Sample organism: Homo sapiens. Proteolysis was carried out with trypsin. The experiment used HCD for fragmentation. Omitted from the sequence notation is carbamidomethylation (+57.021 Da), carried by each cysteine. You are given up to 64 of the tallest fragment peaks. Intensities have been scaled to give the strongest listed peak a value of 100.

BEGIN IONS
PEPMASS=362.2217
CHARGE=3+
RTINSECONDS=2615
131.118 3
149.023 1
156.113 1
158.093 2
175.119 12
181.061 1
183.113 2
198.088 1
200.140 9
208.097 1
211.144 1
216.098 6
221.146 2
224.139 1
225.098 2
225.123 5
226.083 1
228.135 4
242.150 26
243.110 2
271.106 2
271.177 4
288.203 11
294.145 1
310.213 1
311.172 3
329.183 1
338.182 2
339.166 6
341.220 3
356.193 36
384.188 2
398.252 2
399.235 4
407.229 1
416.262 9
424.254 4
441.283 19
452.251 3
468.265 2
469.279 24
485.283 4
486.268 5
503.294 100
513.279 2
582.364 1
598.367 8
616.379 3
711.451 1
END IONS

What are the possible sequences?
LQNILSQLR
Match confidence: firm, 99%

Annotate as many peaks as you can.
158.093 y(1)-NH3
175.119 y(1)
198.088 int(SQ-H2O)
200.140 int(NI-CO)
216.098 int(SQ)
224.139 b(2)-H2O
225.123 b(2)-NH3
228.135 int(NI)
242.150 b(2)
243.110 int(QN)
271.177 y(2)-NH3
288.203 y(2)
311.172 int(LSQ-H2O)
329.183 int(LSQ)
338.182 b(3)-H2O
339.166 b(3)-NH3
341.220 int(NIL)
356.193 b(3)
398.252 y(3)-H2O
399.235 y(3)-NH3
416.262 y(3)
441.283 a(4)
452.251 b(4)-NH3
469.279 b(4)
485.283 y(4)-H2O
486.268 y(4)-NH3
503.294 y(4)
582.364 b(5)
598.367 y(5)-H2O
616.379 y(5)
711.451 y(6)-H2O

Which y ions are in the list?
y1, y2, y3, y4 and y5.

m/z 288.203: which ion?
At m/z 288.203: y(2), corresponding to the last 2 residues (LR), charge 1+.

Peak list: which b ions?
b2, b3, b4 and b5.

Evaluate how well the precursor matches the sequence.
The calculated value is m/z 362.2206, and the resulting error is +3.0 ppm.